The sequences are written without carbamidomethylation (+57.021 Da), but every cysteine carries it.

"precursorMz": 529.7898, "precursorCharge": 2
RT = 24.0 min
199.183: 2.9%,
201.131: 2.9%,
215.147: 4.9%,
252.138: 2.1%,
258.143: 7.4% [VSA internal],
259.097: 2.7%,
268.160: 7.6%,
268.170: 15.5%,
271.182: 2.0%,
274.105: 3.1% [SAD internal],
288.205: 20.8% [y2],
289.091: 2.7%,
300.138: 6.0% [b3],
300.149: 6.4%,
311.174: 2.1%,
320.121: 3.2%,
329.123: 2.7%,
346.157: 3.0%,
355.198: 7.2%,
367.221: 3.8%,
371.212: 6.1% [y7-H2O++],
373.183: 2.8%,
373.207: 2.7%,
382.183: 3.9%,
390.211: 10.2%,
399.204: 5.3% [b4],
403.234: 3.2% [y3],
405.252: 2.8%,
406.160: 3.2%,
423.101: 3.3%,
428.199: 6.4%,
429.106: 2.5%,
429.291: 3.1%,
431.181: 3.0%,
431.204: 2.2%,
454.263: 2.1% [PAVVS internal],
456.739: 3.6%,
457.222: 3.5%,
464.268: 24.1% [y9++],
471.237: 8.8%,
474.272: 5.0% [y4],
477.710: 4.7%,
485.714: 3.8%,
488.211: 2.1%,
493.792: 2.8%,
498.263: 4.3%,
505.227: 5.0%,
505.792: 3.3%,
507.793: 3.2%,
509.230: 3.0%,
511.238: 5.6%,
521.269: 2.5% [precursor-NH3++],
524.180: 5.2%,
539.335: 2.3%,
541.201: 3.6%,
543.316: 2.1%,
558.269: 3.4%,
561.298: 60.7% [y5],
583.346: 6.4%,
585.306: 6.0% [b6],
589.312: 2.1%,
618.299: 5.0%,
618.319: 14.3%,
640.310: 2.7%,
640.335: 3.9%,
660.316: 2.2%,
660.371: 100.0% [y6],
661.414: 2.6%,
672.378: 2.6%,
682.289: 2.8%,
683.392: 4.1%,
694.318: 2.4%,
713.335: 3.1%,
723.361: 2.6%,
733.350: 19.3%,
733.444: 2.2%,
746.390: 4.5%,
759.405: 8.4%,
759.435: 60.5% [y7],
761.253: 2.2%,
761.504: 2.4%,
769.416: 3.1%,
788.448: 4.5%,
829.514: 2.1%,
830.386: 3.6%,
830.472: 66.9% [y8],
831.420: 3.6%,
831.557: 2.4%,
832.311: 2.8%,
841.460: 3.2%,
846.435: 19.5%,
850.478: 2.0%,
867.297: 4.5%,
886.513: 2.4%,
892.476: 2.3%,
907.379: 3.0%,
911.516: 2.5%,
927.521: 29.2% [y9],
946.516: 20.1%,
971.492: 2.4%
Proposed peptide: MPAVVSADLR
P(correct): 0.99
Other possibilities: none
Monoisotopic mass: 1057.5590 Da
Error: +5.7 ppm
Share of listed intensity explained: 53%
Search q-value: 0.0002

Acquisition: Proteolytic enzyme: trypsin. Note that the instrument was timsTOF Pro.